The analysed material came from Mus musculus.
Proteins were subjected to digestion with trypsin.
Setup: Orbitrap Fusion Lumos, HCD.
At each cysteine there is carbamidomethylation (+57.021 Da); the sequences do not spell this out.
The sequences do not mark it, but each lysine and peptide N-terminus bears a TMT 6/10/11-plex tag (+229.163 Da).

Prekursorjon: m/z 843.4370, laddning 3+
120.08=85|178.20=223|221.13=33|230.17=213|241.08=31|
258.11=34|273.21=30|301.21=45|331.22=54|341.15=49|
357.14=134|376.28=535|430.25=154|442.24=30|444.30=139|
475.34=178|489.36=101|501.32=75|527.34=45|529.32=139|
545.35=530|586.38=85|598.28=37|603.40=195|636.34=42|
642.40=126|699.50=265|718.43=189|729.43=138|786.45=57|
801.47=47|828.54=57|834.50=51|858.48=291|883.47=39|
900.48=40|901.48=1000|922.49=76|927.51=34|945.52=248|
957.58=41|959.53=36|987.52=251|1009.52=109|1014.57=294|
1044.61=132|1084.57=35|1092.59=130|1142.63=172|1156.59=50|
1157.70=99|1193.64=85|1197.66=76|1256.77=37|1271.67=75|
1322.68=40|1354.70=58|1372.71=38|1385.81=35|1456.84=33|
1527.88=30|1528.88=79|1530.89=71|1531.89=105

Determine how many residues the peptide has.
The peptide has 19 residues.

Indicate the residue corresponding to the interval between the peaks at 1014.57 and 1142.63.
The difference is 128.06, which corresponds to glutamine (Q), residue mass 128.06.

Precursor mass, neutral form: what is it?
The value is 2527.289 Da, the product of (m/z − 1.00728) and 3.

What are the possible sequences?
TLTPSGDLQETFSGM[Oxidation]DQVK
Estimated confidence: 99%

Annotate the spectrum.
376.28 [y1], 475.34 [y2], 603.40 [y3], 718.43 [y4], 922.49 [y6], 1009.52 [y7], 1156.59 [y8], 331.22 [b1], 444.30 [b2], 545.35 [b3], 642.40 [b4], 729.43 [b5], 786.45 [b6], 901.48 [b7], 1014.57 [b8], 1142.63 [b9], 1271.67 [b10], 1372.71 [b11], 586.38 [y3-NH3], 801.47 [y5-CH4SO], 858.48 [y6-CH4SO], 945.52 [y7-CH4SO], 1092.59 [y8-CH4SO], 1193.64 [y9-CH4SO], 1322.68 [y10-CH4SO], 527.34 [b3-H2O], 883.47 [b7-H2O], 1354.70 [b11-H2O], 258.11 [internal-QE], 357.14 [internal-PSGD], 598.28 [internal-PSGDLQ], 120.08 [F immonium], 230.17 [cleaved tag]

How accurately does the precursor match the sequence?
The calculated m/z equals 843.4367; accordingly, the error equals +0.4 ppm.

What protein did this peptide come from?
Presequence protease, mitochondrial (Pitrm1, Q8K411), residues 729 to 747.